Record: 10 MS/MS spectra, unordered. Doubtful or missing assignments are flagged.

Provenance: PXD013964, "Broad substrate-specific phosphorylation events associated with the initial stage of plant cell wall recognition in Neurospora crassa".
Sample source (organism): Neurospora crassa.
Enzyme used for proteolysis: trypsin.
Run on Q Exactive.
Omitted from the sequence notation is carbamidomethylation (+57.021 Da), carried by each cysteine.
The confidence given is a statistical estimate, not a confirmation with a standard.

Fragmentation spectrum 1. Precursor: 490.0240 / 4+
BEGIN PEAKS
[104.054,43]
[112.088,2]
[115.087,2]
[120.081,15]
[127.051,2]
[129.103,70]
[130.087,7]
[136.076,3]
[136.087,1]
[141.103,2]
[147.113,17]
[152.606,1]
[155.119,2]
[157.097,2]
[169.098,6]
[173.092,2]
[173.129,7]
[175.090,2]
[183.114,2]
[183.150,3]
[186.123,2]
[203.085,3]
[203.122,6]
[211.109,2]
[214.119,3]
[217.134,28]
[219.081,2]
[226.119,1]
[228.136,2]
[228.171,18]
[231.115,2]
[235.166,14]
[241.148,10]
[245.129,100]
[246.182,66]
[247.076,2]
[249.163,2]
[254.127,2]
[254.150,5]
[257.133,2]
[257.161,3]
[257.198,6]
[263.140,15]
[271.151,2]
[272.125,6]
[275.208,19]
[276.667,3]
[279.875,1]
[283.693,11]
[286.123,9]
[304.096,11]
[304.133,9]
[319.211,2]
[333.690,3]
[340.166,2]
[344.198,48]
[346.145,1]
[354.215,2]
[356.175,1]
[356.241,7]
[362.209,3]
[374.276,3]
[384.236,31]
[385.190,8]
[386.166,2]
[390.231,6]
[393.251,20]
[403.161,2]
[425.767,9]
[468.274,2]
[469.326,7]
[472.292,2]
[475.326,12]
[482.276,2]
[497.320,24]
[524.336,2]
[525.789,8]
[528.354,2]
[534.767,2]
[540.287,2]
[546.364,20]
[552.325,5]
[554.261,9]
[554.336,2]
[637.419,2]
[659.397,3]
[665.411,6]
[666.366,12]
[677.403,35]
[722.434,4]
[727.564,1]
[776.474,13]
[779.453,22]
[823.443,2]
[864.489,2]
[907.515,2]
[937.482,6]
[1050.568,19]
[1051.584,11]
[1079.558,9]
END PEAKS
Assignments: y(1) 147.113, y(2) 275.208, y(3) 374.276, y(4) 475.326, y(5) 546.364, y(6) 677.403, y(7) 776.474, y(8) 907.515, y(10) 1079.558, y(10) 2+ 540.287, b(2) 228.136, b(3) 384.236, b(4) 497.320, b(4) 2+ 249.163, b(6) 665.411, b(7) 722.434, b(8) 779.453, b(8) 2+ 390.231, b(10) 2+ 468.274, b(11) 1050.568, b(11) 2+ 525.789, y(1)-H2O 129.103, y(1)-NH3 130.087, y(2)-H2O 257.198, y(5)-H2O 528.354, y(6)-H2O 659.397, b(2)-NH3 211.109, a(3) 356.241, a(4) 469.326, a(6) 637.419, internal GGV 214.119, internal PAG 226.119, internal VGD 272.125, internal MAT-H2O 286.123, internal GDM 304.096, internal MAT 304.133, internal DMV 346.145, immonium M 104.054, immonium R-NH3 112.088
Match: LNRLPAGGVGDMVMATVKK
How sure: firm
Explained intensity: 47%
Bonds covered: 16 of 18
From protein: 60S ribosomal protein L23 (NCU02905, Q7SHJ9)

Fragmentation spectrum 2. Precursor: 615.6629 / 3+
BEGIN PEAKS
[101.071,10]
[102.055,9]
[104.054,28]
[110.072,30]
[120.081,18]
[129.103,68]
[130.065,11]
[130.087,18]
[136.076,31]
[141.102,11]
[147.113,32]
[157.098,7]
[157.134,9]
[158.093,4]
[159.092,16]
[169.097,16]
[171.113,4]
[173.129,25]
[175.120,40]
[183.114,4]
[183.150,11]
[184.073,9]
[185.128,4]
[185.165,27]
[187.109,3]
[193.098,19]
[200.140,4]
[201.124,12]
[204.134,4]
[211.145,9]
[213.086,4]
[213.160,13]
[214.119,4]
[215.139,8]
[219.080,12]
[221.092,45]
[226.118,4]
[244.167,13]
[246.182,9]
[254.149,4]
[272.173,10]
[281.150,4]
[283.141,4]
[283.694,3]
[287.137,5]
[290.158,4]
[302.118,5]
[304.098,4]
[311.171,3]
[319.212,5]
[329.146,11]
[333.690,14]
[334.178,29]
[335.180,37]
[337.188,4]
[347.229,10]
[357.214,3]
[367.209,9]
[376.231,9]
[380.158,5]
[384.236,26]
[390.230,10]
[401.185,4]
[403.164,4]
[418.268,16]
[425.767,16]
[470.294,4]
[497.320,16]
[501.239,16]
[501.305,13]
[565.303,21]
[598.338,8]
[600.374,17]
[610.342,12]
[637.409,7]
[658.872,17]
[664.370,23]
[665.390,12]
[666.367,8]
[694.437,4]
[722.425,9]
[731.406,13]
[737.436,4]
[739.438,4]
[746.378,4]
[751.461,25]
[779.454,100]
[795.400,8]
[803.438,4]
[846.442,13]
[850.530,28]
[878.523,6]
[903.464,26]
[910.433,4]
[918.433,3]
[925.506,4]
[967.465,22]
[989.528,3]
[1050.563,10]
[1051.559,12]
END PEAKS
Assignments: y(1) 147.113, y(2) 246.182, y(3) 347.229, y(4) 418.268, y(5) 565.303, y(6) 664.370, y(8) 910.433, y(9) 967.465, b(3) 384.236, b(4) 497.320, b(7) 722.425, b(8) 779.454, b(8) 2+ 390.230, b(9) 878.523, b(11) 1050.563, y(1)-H2O 129.103, y(1)-NH3 130.087, y(4)-NH3 2+ 201.124, y(5)-CH4SO 501.305, y(6)-CH4SO 600.374, y(8)-CH4SO 846.442, y(9)-CH4SO 903.464, b(3)-NH3 367.209, a(2) 200.140, a(7) 694.437, a(8) 751.461, a(9) 850.530, internal GGV 214.119, internal PAG 226.118, internal PAGG 283.141, internal GDM 304.098, internal GVGD 329.146, internal VGDM 403.164, immonium M 104.054, b(11) isotope 1051.559
Match: LNRLPAGGVGDMVM(ox)ATVK
How sure: firm
Explained intensity: 46%
Bonds covered: 13 of 17
From protein: 60S ribosomal protein L23 (NCU02905, Q7SHJ9)

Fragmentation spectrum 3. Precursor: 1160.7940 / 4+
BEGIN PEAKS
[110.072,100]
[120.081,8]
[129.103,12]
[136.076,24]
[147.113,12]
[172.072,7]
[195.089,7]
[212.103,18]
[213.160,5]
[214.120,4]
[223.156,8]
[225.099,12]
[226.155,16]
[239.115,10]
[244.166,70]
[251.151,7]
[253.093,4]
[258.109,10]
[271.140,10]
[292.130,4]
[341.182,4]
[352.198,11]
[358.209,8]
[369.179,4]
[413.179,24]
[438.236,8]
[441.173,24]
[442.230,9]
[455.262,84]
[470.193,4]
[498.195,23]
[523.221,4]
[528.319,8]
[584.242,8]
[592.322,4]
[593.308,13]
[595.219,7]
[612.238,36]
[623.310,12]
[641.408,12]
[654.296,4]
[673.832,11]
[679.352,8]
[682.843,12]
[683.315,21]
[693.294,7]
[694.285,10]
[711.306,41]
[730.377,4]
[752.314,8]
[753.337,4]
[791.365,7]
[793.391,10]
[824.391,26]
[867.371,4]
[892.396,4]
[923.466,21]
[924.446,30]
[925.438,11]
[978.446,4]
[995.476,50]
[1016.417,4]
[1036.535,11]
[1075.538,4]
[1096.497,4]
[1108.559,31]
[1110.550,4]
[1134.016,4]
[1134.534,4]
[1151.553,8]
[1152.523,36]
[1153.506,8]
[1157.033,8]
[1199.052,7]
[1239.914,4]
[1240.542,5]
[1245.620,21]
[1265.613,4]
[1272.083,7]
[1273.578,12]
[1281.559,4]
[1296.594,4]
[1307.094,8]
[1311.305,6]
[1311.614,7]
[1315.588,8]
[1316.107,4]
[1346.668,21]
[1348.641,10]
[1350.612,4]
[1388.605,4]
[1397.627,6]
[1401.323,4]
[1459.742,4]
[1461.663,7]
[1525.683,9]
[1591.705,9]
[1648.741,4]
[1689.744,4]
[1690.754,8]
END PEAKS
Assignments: y(1) 147.113, y(2) 244.166, y(3) 358.209, y(4) 455.262, y(5) 592.322, y(6) 679.352, y(7) 793.391, y(8) 924.446, y(9) 995.476, y(10) 1108.559, y(11) 1245.620, y(11) 2+ 623.310, y(12) 1346.668, y(12) 2+ 673.832, y(13) 1459.742, y(13) 2+ 730.377, y(23) 3+ 925.438, y(31) 3+ 1239.914, b(4) 441.173, b(5) 498.195, b(6) 612.238, b(7) 711.306, b(8) 824.391, b(9) 923.466, b(10) 1036.535, b(12) 1265.613, b(13) 2+ 682.843, b(22) 2+ 1272.083, b(26) 2+ 1525.683, y(1)-H2O 129.103, y(2)-H2O 226.155, y(3)-NH3 341.182, y(4)-NH3 438.236, y(9)-NH3 978.446, b(6)-NH3 595.219, b(7)-H2O 693.294, b(7)-NH3 694.285, b(11)-NH3 1134.534, b(23)-NH3 2+ 1307.094, a(4) 413.179, a(6) 584.242, a(7) 683.315, internal GN 172.072, internal HG 195.089, internal PN 212.103, internal VL 213.160, internal NV 214.120, internal HL-CO 223.156, internal SH 225.099, internal TH 239.115, internal HL 251.151, internal DH 253.093, internal QE 258.109, internal GNV 271.140, internal YQ 292.130, internal ITH 352.198, internal VLDN 442.230, immonium H 110.072, immonium F 120.081, immonium Y 136.076
Match: STDHGNVLVLDNVIQCTERDEFSYQEMITHLAMNSHPNPK
How sure: firm
Explained intensity: 79%
Bonds covered: 25 of 39
From protein: Spermidine synthase (spe-3, Q9Y8H7)

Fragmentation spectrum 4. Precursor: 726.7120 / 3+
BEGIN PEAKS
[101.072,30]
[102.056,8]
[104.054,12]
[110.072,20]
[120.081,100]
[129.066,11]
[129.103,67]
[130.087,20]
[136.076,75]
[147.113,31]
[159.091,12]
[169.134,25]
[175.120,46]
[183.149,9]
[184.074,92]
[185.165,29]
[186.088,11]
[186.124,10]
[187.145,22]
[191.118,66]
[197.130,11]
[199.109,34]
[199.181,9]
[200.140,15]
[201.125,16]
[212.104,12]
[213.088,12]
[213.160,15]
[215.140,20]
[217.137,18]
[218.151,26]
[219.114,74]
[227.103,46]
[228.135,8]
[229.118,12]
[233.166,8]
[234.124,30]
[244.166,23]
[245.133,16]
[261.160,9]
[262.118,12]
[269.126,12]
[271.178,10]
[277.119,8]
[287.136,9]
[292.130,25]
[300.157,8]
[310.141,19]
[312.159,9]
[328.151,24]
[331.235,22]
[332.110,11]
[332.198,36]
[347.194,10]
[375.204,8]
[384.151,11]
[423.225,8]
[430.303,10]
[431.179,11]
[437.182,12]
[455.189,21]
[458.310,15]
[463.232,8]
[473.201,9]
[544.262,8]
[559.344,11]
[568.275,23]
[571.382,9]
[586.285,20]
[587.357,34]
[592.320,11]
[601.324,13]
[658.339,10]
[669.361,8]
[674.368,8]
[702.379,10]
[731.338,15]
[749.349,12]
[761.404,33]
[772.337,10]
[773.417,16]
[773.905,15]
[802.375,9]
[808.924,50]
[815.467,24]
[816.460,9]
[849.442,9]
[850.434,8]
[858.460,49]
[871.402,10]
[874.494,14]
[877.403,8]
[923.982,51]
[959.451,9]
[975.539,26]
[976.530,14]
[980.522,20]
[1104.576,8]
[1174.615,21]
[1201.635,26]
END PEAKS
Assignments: y(1) 175.120, y(4) 458.310, y(5) 587.357, y(6) 702.379, y(7) 815.467, y(10) 1174.615, y(13) 2+ 773.417, y(14) 2+ 808.924, y(15) 2+ 858.460, y(16) 2+ 923.982, y(17) 2+ 980.522, b(2) 219.114, b(3) 332.198, y(2)-NH3 271.178, a(2) 191.118, internal EAV 300.157, immonium E 102.056, immonium M 104.054, immonium F 120.081
Match: AFIMVATNRPFDLDEAVLR
How sure: good
Explained intensity: 31%
Bonds covered: 11 of 18
From protein: Mitochondrial AAA ATPase (NCU05459, Q1K8Q9)
Probable second peptide in the scan: AGGTADLYQVPETLSDEVLAK, charge 3, m/z 726.37; its peaks: b(2) 129.066, y(1) 147.113, b(3) 186.088, y(2) 218.151, b(4) 287.136, y(3) 331.235, y(4) 430.303, b(6) 473.201, y(5) 559.344, b(7) 586.285, b(8) 749.349, y(7) 761.404, y(8) 874.494, b(9) 877.403, y(9) 975.539, y(10) 1104.576, y(11) 1201.635

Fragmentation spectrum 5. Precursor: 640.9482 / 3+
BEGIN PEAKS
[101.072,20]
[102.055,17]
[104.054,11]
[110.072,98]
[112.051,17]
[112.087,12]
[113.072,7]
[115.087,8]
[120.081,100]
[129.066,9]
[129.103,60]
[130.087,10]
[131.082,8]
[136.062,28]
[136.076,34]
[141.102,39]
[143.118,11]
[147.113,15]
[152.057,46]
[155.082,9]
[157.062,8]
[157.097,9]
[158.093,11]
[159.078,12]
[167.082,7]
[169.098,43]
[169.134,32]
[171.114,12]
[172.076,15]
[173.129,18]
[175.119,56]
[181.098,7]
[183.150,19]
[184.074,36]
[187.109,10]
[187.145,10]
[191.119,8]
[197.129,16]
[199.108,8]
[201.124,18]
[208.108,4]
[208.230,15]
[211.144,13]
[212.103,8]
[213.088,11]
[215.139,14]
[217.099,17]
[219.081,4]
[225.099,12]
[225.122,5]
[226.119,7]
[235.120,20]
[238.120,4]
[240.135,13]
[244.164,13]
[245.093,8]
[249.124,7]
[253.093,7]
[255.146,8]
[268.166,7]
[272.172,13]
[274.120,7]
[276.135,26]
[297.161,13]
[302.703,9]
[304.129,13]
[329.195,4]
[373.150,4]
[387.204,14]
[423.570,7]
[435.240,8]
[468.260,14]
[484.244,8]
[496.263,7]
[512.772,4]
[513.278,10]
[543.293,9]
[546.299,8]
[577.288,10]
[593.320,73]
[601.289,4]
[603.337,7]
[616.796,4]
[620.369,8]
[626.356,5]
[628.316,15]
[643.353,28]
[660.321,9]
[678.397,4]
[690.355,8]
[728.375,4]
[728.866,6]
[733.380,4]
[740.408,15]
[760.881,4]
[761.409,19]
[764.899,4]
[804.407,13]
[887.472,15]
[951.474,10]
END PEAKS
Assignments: y(1) 175.119, y(2) 272.172, y(3) 329.195, y(6) 690.355, y(7) 804.407, y(8) 951.474, y(11) 2+ 616.796, y(12) 2+ 660.321, y(1)-NH3 158.093, y(2)-NH3 255.146, y(5)-CH4SO 513.278, y(7)-CH4SO 740.408, y(8)-CH4SO 887.472, y(12)-CH4SO 2+ 628.316, b(2)-H3PO4 157.062, b(3)-H3PO4 304.129, immonium M 104.054, immonium H 110.072, immonium R-NH3 112.087, immonium F 120.081
Match: SS(ph)FSLSGSHFNITM(ox)GPR
How sure: tentative
Competing matches: SSFS(ph)LSGSHFNITM(ox)GPR, speculative; S(ph)SFSLSGSHFNITM(ox)GPR, speculative
Same sequence; the site is what is uncertain.
From protein: protein-tyrosine-phosphatase (NCU05364, Q1K8L1)

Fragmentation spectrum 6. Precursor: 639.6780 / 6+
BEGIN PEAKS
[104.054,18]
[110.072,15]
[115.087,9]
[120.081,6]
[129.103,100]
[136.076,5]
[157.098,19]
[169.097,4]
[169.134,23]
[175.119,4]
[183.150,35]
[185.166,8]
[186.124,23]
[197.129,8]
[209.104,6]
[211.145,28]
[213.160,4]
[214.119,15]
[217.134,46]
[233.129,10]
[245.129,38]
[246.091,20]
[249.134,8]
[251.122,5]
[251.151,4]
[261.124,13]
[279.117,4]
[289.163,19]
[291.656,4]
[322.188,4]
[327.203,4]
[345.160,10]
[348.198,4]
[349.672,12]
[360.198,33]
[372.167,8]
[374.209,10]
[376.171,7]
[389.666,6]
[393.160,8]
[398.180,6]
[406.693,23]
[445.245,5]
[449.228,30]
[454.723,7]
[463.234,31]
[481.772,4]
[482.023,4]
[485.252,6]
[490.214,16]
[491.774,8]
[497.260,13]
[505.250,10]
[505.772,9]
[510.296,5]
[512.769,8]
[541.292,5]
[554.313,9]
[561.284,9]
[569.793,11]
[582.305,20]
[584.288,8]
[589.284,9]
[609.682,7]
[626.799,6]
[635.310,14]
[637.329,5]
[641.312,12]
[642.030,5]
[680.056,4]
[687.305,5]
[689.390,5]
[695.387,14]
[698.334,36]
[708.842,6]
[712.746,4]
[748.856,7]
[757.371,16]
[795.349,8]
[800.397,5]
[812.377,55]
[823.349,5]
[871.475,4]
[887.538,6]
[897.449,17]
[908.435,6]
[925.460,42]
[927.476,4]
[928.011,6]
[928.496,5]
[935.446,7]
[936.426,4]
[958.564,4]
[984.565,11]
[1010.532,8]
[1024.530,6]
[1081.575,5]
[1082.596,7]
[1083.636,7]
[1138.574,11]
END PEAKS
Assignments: y(1) 175.119, y(3) 289.163, y(4) 360.198, y(5) 497.260, y(5) 2+ 249.134, y(6) 584.288, y(7) 641.312, y(8) 698.334, y(8) 2+ 349.672, y(9) 812.377, y(9) 2+ 406.693, y(10) 925.460, y(10) 2+ 463.234, y(11) 1024.530, y(11) 2+ 512.769, y(12) 1138.574, y(12) 2+ 569.793, y(13) 2+ 635.310, y(14) 2+ 708.842, y(15) 2+ 757.371, y(15) 3+ 505.250, b(2) 157.098, y(9)-NH3 795.349, y(9)-NH3 2+ 398.180, y(10)-NH3 908.435, y(10)-NH3 2+ 454.723, y(13)-NH3 2+ 626.799, y(15)-NH3 2+ 748.856, a(2) 129.103, internal VP-CO 169.134, internal PL-CO 183.150, internal VL-CO 185.166, internal NV-CO 186.124, internal VP 197.129, internal AH 209.104, internal PL 211.145, internal VL 213.160, internal NV 214.119, internal PF-CO 217.134, internal PY-CO 233.129, internal PF 245.129, internal MN 246.091, internal FM-CO 251.122, internal HI 251.151, internal PY 261.124, internal FM 279.117, internal AHI 322.188, internal NVL 327.203, internal MNV 345.160, internal YAH 372.167, internal PLY 374.209, internal PFM 376.171, internal FMN 393.160, internal PLYA 445.245, internal LYAH 485.252, internal PFMN 490.214, internal PLYAH 582.305, internal PFMNV 589.284, internal PLYAHI 695.387, immonium M 104.054, immonium H 110.072, immonium F 120.081, immonium Y 136.076
Match: GVPLYAHISDLAGTKKPYVLPVPFMNVLNGGSHAGGR
How sure: good
Explained intensity: 80%
Bonds covered: 15 of 36
From protein: Enolase (emp-7, Q7RV85)

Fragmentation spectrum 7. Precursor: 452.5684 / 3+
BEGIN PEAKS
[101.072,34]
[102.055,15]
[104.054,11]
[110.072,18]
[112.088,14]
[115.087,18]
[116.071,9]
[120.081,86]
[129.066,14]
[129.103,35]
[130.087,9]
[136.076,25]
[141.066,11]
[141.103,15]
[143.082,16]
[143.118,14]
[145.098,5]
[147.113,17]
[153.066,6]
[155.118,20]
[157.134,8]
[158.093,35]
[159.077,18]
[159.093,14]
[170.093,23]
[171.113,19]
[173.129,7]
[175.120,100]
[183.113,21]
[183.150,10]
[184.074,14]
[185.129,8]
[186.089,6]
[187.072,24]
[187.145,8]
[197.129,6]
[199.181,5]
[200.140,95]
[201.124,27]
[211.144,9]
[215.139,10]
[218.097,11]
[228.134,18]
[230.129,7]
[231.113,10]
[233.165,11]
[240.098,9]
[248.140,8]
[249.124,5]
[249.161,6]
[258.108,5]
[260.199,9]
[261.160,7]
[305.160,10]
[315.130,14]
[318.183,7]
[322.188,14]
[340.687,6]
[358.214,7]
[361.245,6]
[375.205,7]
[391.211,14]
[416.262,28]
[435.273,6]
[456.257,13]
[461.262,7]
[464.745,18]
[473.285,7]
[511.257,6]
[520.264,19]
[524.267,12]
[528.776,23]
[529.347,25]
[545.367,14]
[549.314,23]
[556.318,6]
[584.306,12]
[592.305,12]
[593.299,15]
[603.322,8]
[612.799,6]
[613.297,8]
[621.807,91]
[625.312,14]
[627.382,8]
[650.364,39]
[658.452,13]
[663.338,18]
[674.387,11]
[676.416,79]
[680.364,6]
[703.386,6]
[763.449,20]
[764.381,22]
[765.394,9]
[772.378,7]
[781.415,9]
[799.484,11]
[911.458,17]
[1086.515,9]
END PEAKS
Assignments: y(1) 175.120, y(5) 680.364, y(5) 2+ 340.687, y(6) 781.415, y(6) 2+ 391.211, y(7) 2+ 464.745, y(8) 2+ 528.776, y(9) 2+ 593.299, y(10) 2+ 621.807, b(2) 171.113, y(1)-NH3 158.093, y(3)-NH3 461.262, y(4)-NH3 592.305, y(5)-NH3 663.338, y(6)-NH3 764.381, y(7)-NH3 911.458, y(8)-NH3 2+ 520.264, y(10)-H2O 2+ 612.799, y(10)-NH3 2+ 613.297, a(2) 143.118, internal GEQ 315.130, immonium Q 101.072, immonium E 102.055, immonium M 104.054, immonium R-NH3 112.088, immonium F 120.081
Match: IGEQFTAMFRR
How sure: firm
Explained intensity: 37%
Bonds covered: 7 of 10
From protein: Tubulin beta chain (tub-2, P05220)

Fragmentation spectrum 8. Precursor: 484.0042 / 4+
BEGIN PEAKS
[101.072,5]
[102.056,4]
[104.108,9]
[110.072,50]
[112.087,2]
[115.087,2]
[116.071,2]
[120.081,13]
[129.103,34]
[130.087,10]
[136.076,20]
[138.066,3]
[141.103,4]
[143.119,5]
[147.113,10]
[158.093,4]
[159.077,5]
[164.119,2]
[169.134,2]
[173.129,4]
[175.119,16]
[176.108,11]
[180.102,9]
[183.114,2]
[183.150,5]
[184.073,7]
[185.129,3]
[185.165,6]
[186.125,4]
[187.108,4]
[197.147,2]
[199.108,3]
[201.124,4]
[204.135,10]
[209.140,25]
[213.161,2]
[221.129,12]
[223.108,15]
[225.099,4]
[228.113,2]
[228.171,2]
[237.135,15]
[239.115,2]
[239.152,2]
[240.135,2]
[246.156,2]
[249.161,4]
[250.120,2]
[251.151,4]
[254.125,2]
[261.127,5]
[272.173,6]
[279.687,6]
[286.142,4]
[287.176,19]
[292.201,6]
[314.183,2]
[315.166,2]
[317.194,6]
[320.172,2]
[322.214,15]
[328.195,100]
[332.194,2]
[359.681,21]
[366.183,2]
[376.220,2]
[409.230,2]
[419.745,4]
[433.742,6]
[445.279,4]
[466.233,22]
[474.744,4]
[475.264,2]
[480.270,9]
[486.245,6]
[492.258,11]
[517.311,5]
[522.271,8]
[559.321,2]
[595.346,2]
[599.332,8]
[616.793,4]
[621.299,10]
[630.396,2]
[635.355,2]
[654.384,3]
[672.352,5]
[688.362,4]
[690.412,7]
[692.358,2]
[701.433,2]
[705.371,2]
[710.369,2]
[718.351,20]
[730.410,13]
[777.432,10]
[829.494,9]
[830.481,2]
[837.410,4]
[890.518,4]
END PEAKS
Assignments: y(1) 175.119, y(2) 246.156, y(3) 317.194, y(5) 517.311, y(6) 630.396, y(7) 701.433, y(8) 829.494, b(13) 2+ 616.793, y(1)-NH3 158.093, a(3) 186.125, immonium Q 101.072, immonium H 110.072, immonium R-NH3 112.087
Match: GGVVTHSSGNHAQALSLAAR
How sure: good
Explained intensity: 14%
Bonds covered: 7 of 19
From protein: Threonine dehydratase catabolic (NCU03607, Q1K7R8)

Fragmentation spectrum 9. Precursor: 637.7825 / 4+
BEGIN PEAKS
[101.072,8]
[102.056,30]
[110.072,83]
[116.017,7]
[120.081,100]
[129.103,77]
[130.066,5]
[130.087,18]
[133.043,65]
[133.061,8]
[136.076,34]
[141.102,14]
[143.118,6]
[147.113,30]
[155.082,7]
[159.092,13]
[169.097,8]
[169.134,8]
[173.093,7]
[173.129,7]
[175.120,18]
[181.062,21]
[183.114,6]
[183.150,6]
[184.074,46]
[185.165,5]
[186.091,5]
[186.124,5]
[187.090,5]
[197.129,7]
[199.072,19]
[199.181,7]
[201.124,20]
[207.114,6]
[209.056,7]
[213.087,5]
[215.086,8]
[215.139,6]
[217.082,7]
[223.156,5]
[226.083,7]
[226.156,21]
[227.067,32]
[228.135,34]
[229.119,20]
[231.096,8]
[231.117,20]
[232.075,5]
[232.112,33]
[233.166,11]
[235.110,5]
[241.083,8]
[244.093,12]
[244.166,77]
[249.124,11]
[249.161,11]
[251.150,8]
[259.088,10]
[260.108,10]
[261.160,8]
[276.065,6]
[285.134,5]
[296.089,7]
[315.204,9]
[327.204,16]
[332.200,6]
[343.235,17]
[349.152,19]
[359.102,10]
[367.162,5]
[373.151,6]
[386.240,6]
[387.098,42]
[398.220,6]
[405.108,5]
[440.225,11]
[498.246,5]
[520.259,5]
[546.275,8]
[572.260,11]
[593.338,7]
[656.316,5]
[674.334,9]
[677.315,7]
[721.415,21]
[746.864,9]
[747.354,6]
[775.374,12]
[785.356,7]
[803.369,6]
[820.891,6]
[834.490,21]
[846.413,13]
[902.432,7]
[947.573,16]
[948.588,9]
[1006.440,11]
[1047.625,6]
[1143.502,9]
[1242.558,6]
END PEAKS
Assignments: y(1) 147.113, y(2) 244.166, y(3) 315.204, y(4) 386.240, y(5) 546.275, y(6) 674.334, y(7) 775.374, y(8) 846.413, y(9) 1006.440, y(10) 1143.502, y(10) 2+ 572.260, y(11) 1242.558, y(13) 2+ 746.864, y(13) 3+ 498.246, b(3) 405.108, y(1)-H2O 129.103, y(1)-NH3 130.087, y(2)-H2O 226.156, b(2)-H2O 227.067, b(3)-H2O 387.098, a(1) 102.056, a(2) 217.082, internal FHL 398.220, immonium Q 101.072, immonium H 110.072, immonium F 120.081, immonium C(cam) 133.043
Match: EDCVEEFFHLVHCATQCAAPK
How sure: firm
Explained intensity: 47%
Bonds covered: 13 of 20
From protein: Cytochrome b-c1 complex subunit 6, mitochondrial (qcr6, V5IM94)

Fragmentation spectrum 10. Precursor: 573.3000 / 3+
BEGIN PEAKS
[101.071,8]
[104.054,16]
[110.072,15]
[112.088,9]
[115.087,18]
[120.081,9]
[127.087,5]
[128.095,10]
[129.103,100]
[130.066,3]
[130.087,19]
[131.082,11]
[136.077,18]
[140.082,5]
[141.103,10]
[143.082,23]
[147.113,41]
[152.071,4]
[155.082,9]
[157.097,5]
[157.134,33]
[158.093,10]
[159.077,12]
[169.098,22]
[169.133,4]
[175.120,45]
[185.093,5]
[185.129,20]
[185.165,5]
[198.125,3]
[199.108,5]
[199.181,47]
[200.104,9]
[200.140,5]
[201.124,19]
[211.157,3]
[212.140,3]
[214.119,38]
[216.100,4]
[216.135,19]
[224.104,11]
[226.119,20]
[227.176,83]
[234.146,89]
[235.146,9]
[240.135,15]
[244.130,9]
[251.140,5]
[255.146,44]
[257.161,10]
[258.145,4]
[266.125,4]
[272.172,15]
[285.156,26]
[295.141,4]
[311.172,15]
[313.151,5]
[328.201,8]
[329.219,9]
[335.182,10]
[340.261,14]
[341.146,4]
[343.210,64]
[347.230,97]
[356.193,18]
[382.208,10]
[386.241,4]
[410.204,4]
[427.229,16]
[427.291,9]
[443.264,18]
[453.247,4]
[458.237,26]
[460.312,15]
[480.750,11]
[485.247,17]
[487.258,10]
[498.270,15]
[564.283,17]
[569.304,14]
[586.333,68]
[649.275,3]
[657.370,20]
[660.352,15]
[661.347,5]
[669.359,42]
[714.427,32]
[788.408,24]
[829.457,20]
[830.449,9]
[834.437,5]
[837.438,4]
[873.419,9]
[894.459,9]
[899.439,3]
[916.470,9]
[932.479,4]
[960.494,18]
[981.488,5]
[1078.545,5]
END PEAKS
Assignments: y(1) 147.113, y(4) 386.241, y(5) 443.264, y(7) 669.359, y(7) 2+ 335.182, y(9) 837.438, y(10) 894.459, y(11) 981.488, y(12) 1078.545, y(19) 2+ 788.408, b(2) 143.082, b(3) 214.119, b(4) 285.156, b(5) 356.193, b(6) 427.229, b(7) 498.270, b(8) 569.304, y(1)-H2O 129.103, y(1)-NH3 130.087, y(2)-H2O 200.140, y(2)-NH3 201.124, b(13)-H2O 960.494, a(2) 115.087, a(4) 257.161, a(5) 328.201, internal GPA 226.119, internal AAP 240.135, internal AAAP 311.172, internal APSG 313.151, internal PSGPA 410.204
Match: AAAAAAAAAPSGPAPEGPAAK
How sure: firm
Explained intensity: 33%
Bonds covered: 15 of 20
From protein: type I protein arginine methyltransferase (prm-3, Q1K5I1)